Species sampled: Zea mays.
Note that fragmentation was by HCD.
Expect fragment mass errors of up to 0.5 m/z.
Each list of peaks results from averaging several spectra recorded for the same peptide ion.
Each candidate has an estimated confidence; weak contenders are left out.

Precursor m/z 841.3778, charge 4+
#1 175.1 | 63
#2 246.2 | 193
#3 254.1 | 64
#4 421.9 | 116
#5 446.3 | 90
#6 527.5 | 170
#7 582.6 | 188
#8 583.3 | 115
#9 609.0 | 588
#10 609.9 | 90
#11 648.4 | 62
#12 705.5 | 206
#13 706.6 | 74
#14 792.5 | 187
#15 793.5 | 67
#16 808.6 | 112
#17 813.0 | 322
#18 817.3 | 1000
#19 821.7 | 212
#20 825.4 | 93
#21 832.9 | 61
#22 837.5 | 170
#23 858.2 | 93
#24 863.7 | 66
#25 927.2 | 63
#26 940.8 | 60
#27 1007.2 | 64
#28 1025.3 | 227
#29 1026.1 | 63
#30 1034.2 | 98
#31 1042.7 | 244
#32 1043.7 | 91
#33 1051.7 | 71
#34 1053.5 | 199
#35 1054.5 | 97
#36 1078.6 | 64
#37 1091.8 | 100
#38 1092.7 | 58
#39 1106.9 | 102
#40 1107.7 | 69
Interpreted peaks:
m/z 175.1: y1
m/z 246.2: y2
m/z 446.3: y4
m/z 648.4: y6
m/z 705.5: y7
m/z 421.9: y8++
m/z 1053.5: y10
m/z 527.5: y10++
m/z 927.2: y18++
m/z 254.1: b2
m/z 792.5: b7
m/z 813.0: b15++
m/z 1034.2: b19++
m/z 1091.8: b20++
m/z 863.7: b17-H3PO4++
m/z 1042.7: b20-H3PO4++
m/z 808.6: b23-H3PO4+++
m/z 940.8: b27-H3PO4+++
m/z 1007.2: b29-H3PO4+++
m/z 609.0: b11-H3PO4++ or b17+++
m/z 825.4: y8-NH3 or y15-H2O++
m/z 1025.3: y20++ or b19-H2O++
m/z 817.3: precursor-H3PO4++++
m/z 793.5: b7 13C
m/z 1054.5: y10 13C
First choice: RPTPQPDGQRT[Phospho]PVGGAQENDQPNHGSDAEAR, probability 0.70; alternatively RPT[Phospho]PQPDGQRTPVGGAQENDQPNHGSDAEAR, probability 0.25
Same sequence; the site is what is uncertain.